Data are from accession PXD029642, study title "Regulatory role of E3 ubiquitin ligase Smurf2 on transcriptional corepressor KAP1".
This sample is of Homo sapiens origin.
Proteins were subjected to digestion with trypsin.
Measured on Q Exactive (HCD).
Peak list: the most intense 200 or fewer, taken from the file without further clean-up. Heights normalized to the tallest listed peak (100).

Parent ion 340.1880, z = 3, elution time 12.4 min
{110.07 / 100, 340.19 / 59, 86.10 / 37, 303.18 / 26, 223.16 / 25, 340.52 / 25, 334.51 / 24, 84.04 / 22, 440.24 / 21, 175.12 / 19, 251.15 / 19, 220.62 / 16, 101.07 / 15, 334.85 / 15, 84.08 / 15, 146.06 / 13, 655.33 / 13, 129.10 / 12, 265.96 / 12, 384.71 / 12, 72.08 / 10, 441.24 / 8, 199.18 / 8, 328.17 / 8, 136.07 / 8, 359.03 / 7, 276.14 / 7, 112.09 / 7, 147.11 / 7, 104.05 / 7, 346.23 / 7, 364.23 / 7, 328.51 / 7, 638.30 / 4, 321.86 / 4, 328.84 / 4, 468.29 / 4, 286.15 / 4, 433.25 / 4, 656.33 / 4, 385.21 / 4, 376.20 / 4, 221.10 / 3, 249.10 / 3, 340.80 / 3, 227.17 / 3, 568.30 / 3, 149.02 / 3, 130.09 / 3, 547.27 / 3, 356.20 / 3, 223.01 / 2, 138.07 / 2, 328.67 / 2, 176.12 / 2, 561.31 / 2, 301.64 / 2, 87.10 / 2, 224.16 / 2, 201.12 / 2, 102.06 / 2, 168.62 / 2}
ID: HILSQHQR
Conf.: near certain
Other possibilities: nothing close
Molecular formula: C43H71N17O12
Monoisotopic mass: 1017.5468 Da
Error: -4.5 ppm
Cleavages seen: 6 of 7
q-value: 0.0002
Peak identities: 84.04 Imm-Q-NH3, 86.10 Imm-L/I, 87.10 Imm-L/I iso1, 101.07 Imm-Q, 110.07 Imm-H, 112.09 Imm-R-NH3, 175.12 y1, 176.12 y1 iso1, 199.18 internal IL-CO, 201.12 internal LS, 220.62 y3++, 223.16 a2, 224.16 a2 iso1, 227.17 internal IL, 251.15 b2, 276.14 y4-NH3++, 286.15 y2-NH3, 303.18 y2, 328.17 y5++, 328.67 y5++ iso1, 334.51 parent-NH3+++, 334.85 parent-NH3+++ iso1, 340.19 parent+++, 340.52 parent+++ iso1, 346.23 b3-H2O, 364.23 b3, 376.20 y6-NH3++, 384.71 y6++, 385.21 y6++ iso1, 433.25 b4-H2O, 440.24 y3, 441.24 y3 iso1, 561.31 b5-H2O, 568.30 y4, 638.30 y5-NH3, 655.33 y5, 656.33 y5 iso1